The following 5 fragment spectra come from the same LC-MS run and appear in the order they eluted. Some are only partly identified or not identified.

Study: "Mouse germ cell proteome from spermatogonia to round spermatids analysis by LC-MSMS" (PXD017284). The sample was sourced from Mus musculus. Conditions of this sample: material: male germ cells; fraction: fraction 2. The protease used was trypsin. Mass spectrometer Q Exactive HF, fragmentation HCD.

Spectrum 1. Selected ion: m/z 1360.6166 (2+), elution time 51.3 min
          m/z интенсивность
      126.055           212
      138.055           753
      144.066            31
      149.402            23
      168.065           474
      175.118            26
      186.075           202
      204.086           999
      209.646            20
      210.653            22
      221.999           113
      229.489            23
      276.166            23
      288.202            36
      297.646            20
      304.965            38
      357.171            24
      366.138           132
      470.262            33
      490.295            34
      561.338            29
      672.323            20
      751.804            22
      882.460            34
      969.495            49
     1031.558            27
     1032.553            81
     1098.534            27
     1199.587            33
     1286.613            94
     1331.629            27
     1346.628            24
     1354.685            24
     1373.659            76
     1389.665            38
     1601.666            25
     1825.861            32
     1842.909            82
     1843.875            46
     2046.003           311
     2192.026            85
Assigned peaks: 138.055 is oxonium HexNAc fragment, 144.066 is oxonium HexNAc fragment, 168.065 is oxonium HexNAc-2H2O, 175.118 is y1, 186.075 is oxonium HexNAc-H2O, 204.086 is oxonium HexNAc, 276.166 is y2, 357.171 is b3, 366.138 is oxonium HexHexNAc, 470.262 is b4, 490.295 is y4, 561.338 is y5, 882.460 is y8, 969.495 is y9, 1098.534 is y10, 1199.587 is y11, 1286.613 is y12, 1373.659 is y13, 1842.909 is Y0, 2046.003 is Y1, 2192.026 is Y1+Fuc
Proposed sequence: LEN[+876.3223]LSSTESGYTATLTR at M+1
P(correct): 90%
Alternatives: none in contention
Molecular formula: C111H183N23O55; Organism: Mus musculus

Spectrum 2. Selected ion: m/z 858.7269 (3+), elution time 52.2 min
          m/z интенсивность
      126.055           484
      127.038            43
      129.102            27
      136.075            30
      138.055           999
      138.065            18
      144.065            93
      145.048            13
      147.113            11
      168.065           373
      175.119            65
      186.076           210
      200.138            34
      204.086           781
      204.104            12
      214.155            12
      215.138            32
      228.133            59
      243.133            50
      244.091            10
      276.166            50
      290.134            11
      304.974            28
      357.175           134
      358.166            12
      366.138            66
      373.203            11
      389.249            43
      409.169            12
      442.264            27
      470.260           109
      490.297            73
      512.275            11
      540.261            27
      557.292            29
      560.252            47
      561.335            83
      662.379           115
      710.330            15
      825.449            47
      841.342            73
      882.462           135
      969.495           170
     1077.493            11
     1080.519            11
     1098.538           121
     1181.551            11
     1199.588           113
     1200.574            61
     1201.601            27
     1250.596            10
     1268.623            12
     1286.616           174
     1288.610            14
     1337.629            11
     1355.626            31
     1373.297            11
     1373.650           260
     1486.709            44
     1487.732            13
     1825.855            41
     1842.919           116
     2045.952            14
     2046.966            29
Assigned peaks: no ion series assigned
Proposed sequence: unassigned

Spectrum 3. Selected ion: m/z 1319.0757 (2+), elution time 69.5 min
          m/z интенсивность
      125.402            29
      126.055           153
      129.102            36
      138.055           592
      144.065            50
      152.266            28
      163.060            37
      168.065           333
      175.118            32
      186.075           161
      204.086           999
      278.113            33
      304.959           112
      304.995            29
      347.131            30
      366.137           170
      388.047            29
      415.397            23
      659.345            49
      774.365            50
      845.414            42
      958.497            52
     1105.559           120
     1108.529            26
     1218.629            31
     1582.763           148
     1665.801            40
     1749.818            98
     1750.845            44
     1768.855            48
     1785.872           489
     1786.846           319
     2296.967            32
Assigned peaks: 138.055 is oxonium HexNAc fragment, 144.065 is oxonium HexNAc fragment, 168.065 is oxonium HexNAc-2H2O, 175.118 is y1, 186.075 is oxonium HexNAc-H2O, 204.086 is oxonium HexNAc, 278.113 is b2, 347.131 is b3-H2O, 366.137 is oxonium HexHexNAc, 659.345 is y5, 774.365 is y6, 845.414 is y7, 958.497 is y8, 1105.559 is y9, 1218.629 is y10, 1582.763 is Y0, 1785.872 is Y1
Proposed sequence: N[+1054.3700]YSIFLADINQER
P(correct): 90%
Alternatives: none in contention
Molecular formula: C110H173N21O53; Organism: Mus musculus

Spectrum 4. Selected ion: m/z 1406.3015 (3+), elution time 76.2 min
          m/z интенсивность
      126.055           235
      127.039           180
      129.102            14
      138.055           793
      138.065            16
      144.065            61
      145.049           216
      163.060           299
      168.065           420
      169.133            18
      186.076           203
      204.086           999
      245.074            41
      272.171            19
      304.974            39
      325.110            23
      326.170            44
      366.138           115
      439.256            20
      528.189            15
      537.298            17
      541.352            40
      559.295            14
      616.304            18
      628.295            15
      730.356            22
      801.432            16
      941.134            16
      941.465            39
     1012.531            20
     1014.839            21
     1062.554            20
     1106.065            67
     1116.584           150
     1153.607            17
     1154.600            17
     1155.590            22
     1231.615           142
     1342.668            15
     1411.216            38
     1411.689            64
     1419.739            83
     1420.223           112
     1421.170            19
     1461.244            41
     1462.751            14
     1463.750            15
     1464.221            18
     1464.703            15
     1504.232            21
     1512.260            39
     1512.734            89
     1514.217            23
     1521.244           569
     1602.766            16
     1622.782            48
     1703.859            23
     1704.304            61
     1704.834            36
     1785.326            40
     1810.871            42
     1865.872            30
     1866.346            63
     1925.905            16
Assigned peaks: 138.055 is oxonium HexNAc fragment, 144.065 is oxonium HexNAc fragment, 168.065 is oxonium HexNAc-2H2O, 186.076 is oxonium HexNAc-H2O, 204.086 is oxonium HexNAc, 245.074 is b2, 272.171 is y2, 366.138 is oxonium HexHexNAc, 528.189 is oxonium Hex2HexNAc, 541.352 is y4, 616.304 is y10++, 628.295 is b6, 730.356 is y12++, 801.432 is y6, 1012.531 is y8-NH3, 1062.554 is y18++, 1106.065 is y19++, 1116.584 is y9, 1155.590 is y20++, 1231.615 is y10, 1521.244 is Y1++, 1622.782 is Y2++, 1704.834 is b16-H2O, 1865.872 is Y5++
Proposed sequence: DEIGN[+1378.4757]VSTSHLLILDDSVEMEIRPR
P(correct): 90%
Alternatives: none in contention
Molecular formula: C172H286N36O83S; Organism: Mus musculus

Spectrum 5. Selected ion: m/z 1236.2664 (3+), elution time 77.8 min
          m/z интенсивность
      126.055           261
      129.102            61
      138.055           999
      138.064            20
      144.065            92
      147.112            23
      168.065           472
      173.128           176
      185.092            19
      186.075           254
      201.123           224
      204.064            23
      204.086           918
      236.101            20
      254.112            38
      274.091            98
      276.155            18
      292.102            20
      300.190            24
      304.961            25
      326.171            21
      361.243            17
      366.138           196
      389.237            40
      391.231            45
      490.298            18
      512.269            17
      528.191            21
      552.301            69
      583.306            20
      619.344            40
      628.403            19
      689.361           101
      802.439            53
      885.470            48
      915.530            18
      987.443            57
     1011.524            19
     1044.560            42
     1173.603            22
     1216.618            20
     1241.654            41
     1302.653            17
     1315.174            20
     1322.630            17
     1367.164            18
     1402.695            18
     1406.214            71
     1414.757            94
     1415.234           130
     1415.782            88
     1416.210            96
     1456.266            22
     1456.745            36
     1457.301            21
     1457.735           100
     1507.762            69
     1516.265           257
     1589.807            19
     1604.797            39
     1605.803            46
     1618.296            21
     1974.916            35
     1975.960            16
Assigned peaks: 129.102 is y1-H2O, 138.055 is oxonium HexNAc fragment, 144.065 is oxonium HexNAc fragment, 147.112 is y1, 168.065 is oxonium HexNAc-2H2O, 173.128 is a2, 186.075 is oxonium HexNAc-H2O, 201.123 is b2, 204.086 is oxonium HexNAc, 276.155 is y2, 300.190 is b3, 366.138 is oxonium HexHexNAc, 389.237 is y3, 512.269 is b5-H2O, 528.191 is oxonium Hex2HexNAc, 552.301 is y4, 583.306 is b6-H2O, 689.361 is y5, 802.439 is y6, 885.470 is b9, 915.530 is y7, 1044.560 is y8, 1173.603 is y9, 1241.654 is b12, 1402.695 is y11, 1414.757 is Y0++, 1456.745 is y12-NH3, 1516.265 is Y1++
Proposed sequence: TVVTEAGNLLKDNATQEEILHYLEK, glycosylated (about 876 Da of glycan, composition uncertain), taking the precursor as the M+2 isotope peak
P(correct): 90%
Alternatives: none in contention